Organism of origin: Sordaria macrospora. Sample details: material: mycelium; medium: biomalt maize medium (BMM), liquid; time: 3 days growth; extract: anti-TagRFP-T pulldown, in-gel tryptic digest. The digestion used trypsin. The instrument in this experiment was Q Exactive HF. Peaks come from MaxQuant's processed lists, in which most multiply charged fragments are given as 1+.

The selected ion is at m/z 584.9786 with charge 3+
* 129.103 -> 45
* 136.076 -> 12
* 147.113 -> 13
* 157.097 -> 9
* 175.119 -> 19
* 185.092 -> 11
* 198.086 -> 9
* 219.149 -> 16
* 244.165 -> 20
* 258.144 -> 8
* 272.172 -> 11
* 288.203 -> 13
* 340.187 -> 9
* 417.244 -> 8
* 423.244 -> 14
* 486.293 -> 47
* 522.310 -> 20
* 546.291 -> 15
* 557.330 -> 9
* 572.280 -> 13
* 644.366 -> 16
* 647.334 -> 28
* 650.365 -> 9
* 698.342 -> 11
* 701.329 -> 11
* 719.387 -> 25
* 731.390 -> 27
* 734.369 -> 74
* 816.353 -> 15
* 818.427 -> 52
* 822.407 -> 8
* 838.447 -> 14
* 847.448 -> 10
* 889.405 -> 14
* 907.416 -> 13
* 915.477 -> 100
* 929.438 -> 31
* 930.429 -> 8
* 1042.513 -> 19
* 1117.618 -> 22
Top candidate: KFFVQSTPSSSAPLEK
Confidence: confident, 99%
Formula: C80H125N19O25
Calculated monoisotopic mass: 1751.9094 Da
Explained intensity: 52%
Bonds covered: 10 of 15
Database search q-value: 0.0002
Organism: Sordaria macrospora
Observed mass: 1751.914 Da
Ion assignments:
m/z 129.103: y1-H2O
m/z 147.113: y1
m/z 157.097: internal PS-CO
m/z 185.092: internal PS
m/z 258.144: y2-H2O
m/z 340.187: internal PLE
m/z 423.244: b3
m/z 486.293: y4
m/z 522.310: b4
m/z 557.330: y5
m/z 644.366: y6
m/z 650.365: b5
m/z 719.387: b6-H2O
m/z 731.390: y7
m/z 818.427: y8
m/z 838.447: b7
m/z 915.477: y9